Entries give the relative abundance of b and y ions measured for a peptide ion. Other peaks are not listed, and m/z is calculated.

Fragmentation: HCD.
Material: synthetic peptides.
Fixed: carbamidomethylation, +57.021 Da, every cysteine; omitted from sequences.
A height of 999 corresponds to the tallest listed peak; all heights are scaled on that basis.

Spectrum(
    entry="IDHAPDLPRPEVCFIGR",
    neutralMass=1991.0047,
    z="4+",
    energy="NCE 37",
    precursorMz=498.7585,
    mz=np.array([173.116, 175.119, 219.111, 229.118, 232.140, 246.650, 325.151, 326.665, 345.224, 366.177, 381.693, 437.214, 489.247, 492.293, 508.270, 534.267, 556.796, 567.298, 615.824, 621.317, 649.294, 652.324, 670.852, 672.366, 729.880, 750.867, 751.392, 762.378, 778.406, 813.925, 880.435, 977.487, 1241.627]),
    intensity=np.array([30, 323, 11, 33, 663, 14, 69, 28, 893, 930, 9, 616, 19, 999, 46, 19, 57, 22, 722, 365, 256, 329, 102, 96, 24, 29, 50, 54, 92, 29, 13, 152, 12]),
    annotation=["y3^2", "y1", "b4^2", "b2", "y2", "y4^2", "b6^2", "y5^2", "y3", "b3", "b7^2", "b4", "y8^2", "y4", "b9^2", "b5", "b10^2", "y9^2", "y10^2", "b11^2", "b6", "y5", "b12^2", "y11^2", "y12^2", "b13^2", "y6", "b7", "y13^2", "y14^2", "y7", "y8", "b11"]
)

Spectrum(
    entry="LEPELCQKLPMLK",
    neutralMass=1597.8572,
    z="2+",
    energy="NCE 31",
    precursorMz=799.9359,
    mz=np.array([147.113, 243.134, 260.197, 340.187, 391.237, 469.229, 488.290, 509.283, 565.825, 582.313, 601.374, 630.346, 678.873, 729.469, 742.344, 743.394, 857.528, 998.498, 1017.558, 1111.582, 1130.642, 1259.685, 1339.675, 1356.738]),
    intensity=np.array([39, 73, 49, 39, 6, 10, 171, 3, 57, 10, 36, 23, 999, 23, 6, 28, 27, 5, 80, 42, 48, 14, 6, 102]),
    annotation=["y1", "b2", "y2", "b3", "y3", "b4", "y4", "y8^2", "y9^2", "b5", "y5", "y10^2", "y11^2", "y6", "b6", "y12^2", "y7", "b8", "y8", "b9", "y9", "y10", "b11", "y11"]
)

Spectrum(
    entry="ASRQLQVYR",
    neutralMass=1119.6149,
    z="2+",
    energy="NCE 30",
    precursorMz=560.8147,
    mz=np.array([159.076, 175.119, 315.178, 338.182, 342.693, 437.251, 473.759, 481.780, 525.296, 556.320, 565.309, 678.393, 684.379, 783.447, 806.452, 946.510]),
    intensity=np.array([134, 999, 332, 235, 73, 233, 193, 71, 67, 159, 387, 389, 436, 653, 665, 652]),
    annotation=["b2", "y1", "b3", "y2", "b6^2", "y3", "b8^2", "y7^2", "y8^2", "b5", "y4", "y5", "b6", "b7", "y6", "b8"]
)

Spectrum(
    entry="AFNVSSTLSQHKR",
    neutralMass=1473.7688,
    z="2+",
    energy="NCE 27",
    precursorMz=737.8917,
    mz=np.array([175.119, 333.156, 440.273, 522.283, 571.817, 628.839, 655.363, 702.373, 768.448, 869.495, 956.527, 1043.559, 1142.628, 1256.671, 1300.664]),
    intensity=np.array([345, 610, 86, 160, 86, 458, 227, 179, 140, 147, 420, 999, 230, 133, 114]),
    annotation=["y1", "b3", "y3", "y9^2", "y10^2", "y11^2", "y5", "y12^2", "y6", "y7", "y8", "y9", "y10", "y11", "b12"]
)

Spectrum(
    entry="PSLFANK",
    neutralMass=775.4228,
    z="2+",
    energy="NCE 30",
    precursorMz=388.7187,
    mz=np.array([147.113, 185.092, 240.134, 261.156, 298.176, 332.193, 445.245, 479.261, 516.282, 592.345, 679.377]),
    intensity=np.array([203, 297, 37, 257, 123, 238, 68, 374, 51, 459, 999]),
    annotation=["y1", "b2", "y4^2", "y2", "b3", "y3", "b4", "y4", "b5", "y5", "y6"]
)

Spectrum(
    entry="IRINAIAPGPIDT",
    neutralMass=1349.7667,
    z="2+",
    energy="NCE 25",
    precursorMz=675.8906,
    mz=np.array([120.066, 235.092, 270.192, 376.742, 445.229, 453.780, 497.319, 502.306, 558.848, 568.357, 599.304, 616.362, 670.341, 681.441, 752.478, 783.425, 849.531, 906.552, 1116.689]),
    intensity=np.array([15, 63, 10, 10, 65, 25, 11, 42, 49, 26, 700, 26, 279, 335, 999, 11, 11, 115, 86]),
    annotation=["y1", "y2", "b2", "b7^2", "y4", "b9^2", "b4", "b10^2", "b11^2", "b5", "y6", "b12^2", "y7", "b6", "b7", "y8", "b8", "b9", "b11"]
)

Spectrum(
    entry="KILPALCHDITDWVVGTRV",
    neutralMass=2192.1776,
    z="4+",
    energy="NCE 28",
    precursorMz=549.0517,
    mz=np.array([118.086, 242.186, 266.166, 315.700, 355.270, 375.235, 432.257, 521.938, 523.360, 524.784, 531.325, 581.326, 630.393, 631.850, 689.363, 692.707, 782.403, 831.937, 1161.645]),
    intensity=np.array([34, 11, 203, 29, 48, 47, 717, 45, 8, 23, 999, 61, 82, 52, 584, 7, 608, 237, 7]),
    annotation=["y1", "b2", "y5^2", "y6^2", "b3", "y3", "y4", "b13^3", "b5", "b9^2", "y5", "b10^2", "y6", "b11^2", "b12^2", "b18^3", "b13^2", "b14^2", "b10"]
)